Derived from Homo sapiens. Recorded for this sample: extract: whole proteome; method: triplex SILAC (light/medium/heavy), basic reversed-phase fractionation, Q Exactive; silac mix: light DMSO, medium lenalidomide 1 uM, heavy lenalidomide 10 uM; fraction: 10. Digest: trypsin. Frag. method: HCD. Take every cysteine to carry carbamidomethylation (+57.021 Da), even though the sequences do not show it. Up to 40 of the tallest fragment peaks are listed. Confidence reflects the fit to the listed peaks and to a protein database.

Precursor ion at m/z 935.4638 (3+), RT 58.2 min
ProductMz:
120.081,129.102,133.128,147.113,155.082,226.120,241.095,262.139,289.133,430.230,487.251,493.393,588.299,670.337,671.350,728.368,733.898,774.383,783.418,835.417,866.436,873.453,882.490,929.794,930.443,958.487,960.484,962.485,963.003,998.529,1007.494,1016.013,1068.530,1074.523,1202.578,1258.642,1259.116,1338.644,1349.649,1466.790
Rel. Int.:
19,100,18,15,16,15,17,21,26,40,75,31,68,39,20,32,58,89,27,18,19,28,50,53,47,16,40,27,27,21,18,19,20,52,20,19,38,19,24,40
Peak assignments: 120.081 imm. F, 129.102 y1-H2O, 147.113 y1, 155.082 int GP, 226.120 int GPA, 262.139 y2, 289.133 b2, 430.230 y4, 487.251 y5, 588.299 y6, 670.337 b6, 728.368 b13^2+, 774.383 y7, 783.418 b7, 873.453 y8, 882.490 b8, 929.794 parent-NH3^3+, 960.484 y9, 1007.494 b18-NH3^2+, 1016.013 b18^2+, 1074.523 y10, 1202.578 y11, 1258.642 y23^2+, 1338.644 y24^2+, 1349.649 y12
First choice: KCGPNILVNKSEDFQNSVWTGPADK 99%
PTMs: only the fixed ones
Elemental formula: C122H190N34O40S
Explained intensity: 69%
Bond coverage: 16 of 24
Protein's organism: Homo sapiens